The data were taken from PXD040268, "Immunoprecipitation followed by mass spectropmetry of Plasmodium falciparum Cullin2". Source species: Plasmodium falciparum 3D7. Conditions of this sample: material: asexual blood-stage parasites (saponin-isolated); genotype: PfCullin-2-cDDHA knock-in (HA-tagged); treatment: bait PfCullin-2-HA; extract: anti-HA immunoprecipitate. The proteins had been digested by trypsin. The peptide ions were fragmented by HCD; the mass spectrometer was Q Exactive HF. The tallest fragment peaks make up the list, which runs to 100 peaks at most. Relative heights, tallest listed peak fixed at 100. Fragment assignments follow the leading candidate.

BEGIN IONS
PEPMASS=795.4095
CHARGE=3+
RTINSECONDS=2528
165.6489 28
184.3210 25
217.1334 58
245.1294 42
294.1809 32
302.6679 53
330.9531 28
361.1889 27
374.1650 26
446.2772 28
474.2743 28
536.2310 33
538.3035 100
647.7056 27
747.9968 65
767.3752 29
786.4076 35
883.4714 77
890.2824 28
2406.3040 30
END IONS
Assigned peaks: 294.18 [y2 +FK] | 538.30 [y4 +PF] | 786.41 [y6 +TF] | 883.47 [y7 +P] | 361.19 [b4] | 474.27 [b5 +I] | 446.28 [a5]
Ranking:
1. GVFGIIQNPFENGQPTFPFFK (high, 90%)
Formula: C116H162N26O29; Precursor error: +2.8 ppm; Source protein: Parasitophorous vacuolar protein 1 (PF3D7_1129100, Q8II72); Location: 398-418; Protein's organism: Plasmodium falciparum; Observed mass: 2383.207 Da; Order not fixed by the main ion series: G1-G4, I6-Q14, T16-F17, P18-F19, F20-K21